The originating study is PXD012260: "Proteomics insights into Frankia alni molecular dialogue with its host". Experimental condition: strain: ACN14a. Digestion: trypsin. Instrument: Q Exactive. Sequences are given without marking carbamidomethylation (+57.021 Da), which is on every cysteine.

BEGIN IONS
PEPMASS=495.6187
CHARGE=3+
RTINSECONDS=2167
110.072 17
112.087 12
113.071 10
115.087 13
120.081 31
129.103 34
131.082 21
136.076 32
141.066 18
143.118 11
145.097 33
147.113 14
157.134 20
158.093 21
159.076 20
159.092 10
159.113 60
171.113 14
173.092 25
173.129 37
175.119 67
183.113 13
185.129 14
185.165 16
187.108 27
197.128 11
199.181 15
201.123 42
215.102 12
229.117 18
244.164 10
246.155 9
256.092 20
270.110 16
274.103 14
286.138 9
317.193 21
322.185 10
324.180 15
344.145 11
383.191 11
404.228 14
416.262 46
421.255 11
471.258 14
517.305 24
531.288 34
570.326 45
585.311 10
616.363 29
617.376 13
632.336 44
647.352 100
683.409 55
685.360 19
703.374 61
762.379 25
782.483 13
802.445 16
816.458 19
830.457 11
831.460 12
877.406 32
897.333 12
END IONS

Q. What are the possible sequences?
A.
1. AGKVDVLVATDVAAR (confident)

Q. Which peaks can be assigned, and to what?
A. 647.35 is b14-NH3^2 | 175.12 is y1 | 703.37 is y7 | 683.41 is b7 | 416.26 is y4 | 570.33 is b6 | 632.34 is y6 | 531.29 is y5 | 120.08 is b3-H2O^2 | 317.19 is y3 | 158.09 is y1-NH3 | 685.36 is y7-H2O | 802.45 is y8 | 471.26 is b5 | 782.48 is b8 | 112.09 is imm(R-NH3) | 286.14 is internal DVA | 246.16 is y2

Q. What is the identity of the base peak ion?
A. The signal at m/z 647.352 is annotated b14-NH3^2: the first 14 residues (AGKVDVLVATDVAA), charge 2+ after loss of ammonia.

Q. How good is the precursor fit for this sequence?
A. Calc. m/z 495.6192, error -1.1 ppm.